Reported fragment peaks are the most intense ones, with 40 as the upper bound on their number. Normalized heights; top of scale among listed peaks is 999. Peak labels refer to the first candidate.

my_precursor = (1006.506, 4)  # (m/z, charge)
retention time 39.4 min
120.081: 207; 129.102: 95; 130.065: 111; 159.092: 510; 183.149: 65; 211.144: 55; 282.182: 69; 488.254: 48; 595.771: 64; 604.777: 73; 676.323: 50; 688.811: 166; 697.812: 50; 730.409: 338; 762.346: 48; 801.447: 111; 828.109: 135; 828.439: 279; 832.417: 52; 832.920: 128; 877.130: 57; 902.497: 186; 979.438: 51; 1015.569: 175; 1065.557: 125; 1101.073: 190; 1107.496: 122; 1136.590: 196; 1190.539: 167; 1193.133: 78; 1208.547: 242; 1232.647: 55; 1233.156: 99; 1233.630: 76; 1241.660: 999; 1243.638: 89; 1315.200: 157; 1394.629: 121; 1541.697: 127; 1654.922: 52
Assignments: 730.409 is y7; 801.447 is y8 +A; 902.497 is y9 +T; 1015.569 is y10 +I; 1654.922 is y15; 1065.557 is y19^2; 1101.073 is y20^2 +A; 1136.590 is y21^2 +A; 1193.133 is y22^2 +L; 1241.660 is y23^2 +P; 828.109 is y23^3; 1315.200 is y24^2 +F; 877.130 is y24^3; 488.254 is b4; 979.438 is b9; 1107.496 is b11 +GA; 1208.547 is b12 +T; 604.777 is b12^2; 1394.629 is b13 +W; 697.812 is b13^2; 1541.697 is b14 +F; 129.102 is y1-H2O; 1232.647 is y23-H2O^2; 1233.156 is y23-NH3^2; 1190.539 is b12-H2O; 595.771 is b12-H2O^2; 688.811 is b13-H2O^2; 762.346 is b14-H2O^2; 183.149 is internal PL-CO; 211.144 is internal PL; 282.182 is internal PLA; 120.081 is immonium F; 159.092 is immonium W; 828.439 is y23^3 13C
Peptide: KMEVSTSTDGATWFPLAATENMPKEWVITAPEGTKAK - 90%
Chemical formula: C179H280N44O57S2 | Intensity explained: 92% | Source protein: Tetratricopeptide TPR_2 repeat protein (Amuc_0025, B2UL83) | Neutral mass: 4021.995 Da | Order not shown by the fragments: K1-V4, S5-D9, G10-A11, T19-M22, P23-V27, P31-K37

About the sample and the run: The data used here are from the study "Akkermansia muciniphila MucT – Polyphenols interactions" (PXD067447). This one is from Akkermansia muciniphila ATCC BAA-835. Conditions of this sample: strain: MucT (ATCC BAA-835); material: cells; medium: basal medium; treatment: vehicle control; time: 12 h. The sample was digested using trypsin. Instrument = Orbitrap Exploris 480; fragmentation = HCD.